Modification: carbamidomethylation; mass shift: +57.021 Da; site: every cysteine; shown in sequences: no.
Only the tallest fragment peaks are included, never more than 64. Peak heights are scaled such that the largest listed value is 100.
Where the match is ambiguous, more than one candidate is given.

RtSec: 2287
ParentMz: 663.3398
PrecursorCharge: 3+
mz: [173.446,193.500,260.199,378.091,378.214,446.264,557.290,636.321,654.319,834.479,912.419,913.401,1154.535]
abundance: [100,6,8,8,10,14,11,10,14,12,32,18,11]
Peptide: [Delta:H(2)C(2)]-LHTFEEEIEFIQGLEK
Posterior probability: 0.40
Fragment assignments: b7 912.419, b5 654.319, y4 446.264, y7 834.479, b9 1154.535, y5-NH3 557.290, b3 378.214, b5-H2O 636.321

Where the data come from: Source species: Fusobacterium nucleatum subsp. nucleatum ATCC 23726. Sample details: strain: ATCC 23726. Enzyme: trypsin. Tandem mass spectra were obtained on Orbitrap Fusion by means of HCD fragmentation.